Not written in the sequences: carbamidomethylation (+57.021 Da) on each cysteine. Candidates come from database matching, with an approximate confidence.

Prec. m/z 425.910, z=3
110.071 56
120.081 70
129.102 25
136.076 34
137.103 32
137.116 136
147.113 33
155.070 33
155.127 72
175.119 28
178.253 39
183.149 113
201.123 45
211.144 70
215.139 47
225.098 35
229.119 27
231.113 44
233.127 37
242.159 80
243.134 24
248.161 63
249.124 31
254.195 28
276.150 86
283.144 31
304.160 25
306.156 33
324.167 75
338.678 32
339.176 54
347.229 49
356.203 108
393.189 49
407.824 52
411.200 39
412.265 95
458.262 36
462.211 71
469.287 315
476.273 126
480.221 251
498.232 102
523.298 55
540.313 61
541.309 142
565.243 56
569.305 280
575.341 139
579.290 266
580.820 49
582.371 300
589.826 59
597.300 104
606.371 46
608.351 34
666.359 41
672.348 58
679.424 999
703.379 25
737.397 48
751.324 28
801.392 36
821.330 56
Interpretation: SVHSSVPLLNSK[Label:13C(6)15N(2)] (99%)
Bonds covered: 9 of 11; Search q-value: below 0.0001; Protein match: Acetyl-CoA carboxylase 1 (ACACA, Q13085); Order taken from the database: S1-H3
Ions assigned: 155.13: y1, 242.16: y2, 356.20: y3, 469.29: y4, 582.37: y5, 679.42: y6, 324.17: b3, 411.20: b4, 498.23: b5, 597.30: b6, 137.12: y1-H2O, 339.18: y3-NH3, 306.16: b3-H2O, 393.19: b4-H2O, 480.22: b5-H2O, 579.29: b6-H2O, 338.68: b7-H2O(2+), 569.31: a6, 183.15: int PL-CO, 211.14: int PL, 225.10: int HS, 110.07: imm H

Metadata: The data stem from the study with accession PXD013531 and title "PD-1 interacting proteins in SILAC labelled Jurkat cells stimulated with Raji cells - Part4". The sample was sourced from Homo sapiens. The digestion used trypsin. MS/MS acquired on Orbitrap Fusion Lumos. Peaks come from MaxQuant's processed lists, in which most multiply charged fragments are given as 1+.